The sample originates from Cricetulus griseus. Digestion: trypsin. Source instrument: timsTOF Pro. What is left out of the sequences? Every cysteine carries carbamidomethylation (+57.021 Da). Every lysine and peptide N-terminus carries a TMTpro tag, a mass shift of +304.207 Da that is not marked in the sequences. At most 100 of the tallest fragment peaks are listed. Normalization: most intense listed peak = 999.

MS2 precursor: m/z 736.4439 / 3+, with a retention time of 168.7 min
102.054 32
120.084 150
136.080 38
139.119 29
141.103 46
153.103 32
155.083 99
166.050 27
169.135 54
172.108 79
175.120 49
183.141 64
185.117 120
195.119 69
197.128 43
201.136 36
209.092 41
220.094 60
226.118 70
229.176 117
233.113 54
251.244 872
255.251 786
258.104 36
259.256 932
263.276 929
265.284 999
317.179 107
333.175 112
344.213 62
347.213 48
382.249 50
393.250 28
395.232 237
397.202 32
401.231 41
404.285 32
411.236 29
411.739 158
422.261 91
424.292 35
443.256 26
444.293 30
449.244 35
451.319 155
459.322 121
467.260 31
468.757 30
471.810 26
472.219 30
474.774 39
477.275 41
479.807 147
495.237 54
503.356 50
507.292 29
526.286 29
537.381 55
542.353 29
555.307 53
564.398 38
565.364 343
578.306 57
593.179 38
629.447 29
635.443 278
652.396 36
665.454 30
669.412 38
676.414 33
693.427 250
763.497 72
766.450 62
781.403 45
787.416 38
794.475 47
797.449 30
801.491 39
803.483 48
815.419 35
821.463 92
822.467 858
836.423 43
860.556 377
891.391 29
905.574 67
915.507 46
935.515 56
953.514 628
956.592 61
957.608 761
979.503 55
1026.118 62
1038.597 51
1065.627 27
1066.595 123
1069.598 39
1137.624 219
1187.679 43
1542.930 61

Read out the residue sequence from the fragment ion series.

Charge 3+ and m/z 736.4439 put the neutral mass of the precursor at 2206.310 Da.

y ladder from the C-terminus, baseline water + proton = 19.018:
y1 451.319: +432.301 = K(+304.21)
y2 564.398: +113.079 = L/I
y3 635.443: +71.045 = A
y4 763.497: +128.054 = Q
y5 860.556: +97.059 = P
y6 957.608: +97.052 = P
End of the y ladder to MH+: 1249.71 = an unread stretch

We read the b series from the N-terminus, starting from a proton (1.007):
b2 565.364: +564.357 = a gap consistent with F + L/I, after taking off the terminal +304.21
b3 693.427: +128.063 = Q
b4 822.467: +129.040 = E
b5 953.514: +131.047 = M
b6 1066.595: +113.081 = L/I
b7 1137.624: +71.029 = A

Across the two ladders, b 1137.624 to the complement of y 957.608: 113.09 = L/I

Combined: [564.357 Da]QEMLALPPQALK. These steps give only the mass of each gap. Any L could be I.

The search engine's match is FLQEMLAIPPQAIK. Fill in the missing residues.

Gap 564.357 -> (tmtpro)-FL (564.360)
Its calculated mass is 2206.304 Da, and the precursor gives 2206.310.

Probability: 0.99
Peak labels:
E immonium: 102.054
y4++: 382.249
y5-NH3++: 422.261
a1+: 424.292
y1+: 451.319
int(PPQAI): 507.292
a2+: 537.381
y2+: 564.398
b2+: 565.364
y3+: 635.443
b3+: 693.427
y4+: 763.497
a4+: 794.475
b4+: 822.467
y5+: 860.556
b5-H2O+: 935.515
b5+: 953.514
y6+: 957.608
a6+: 1038.597
b6+: 1066.595
b7+: 1137.624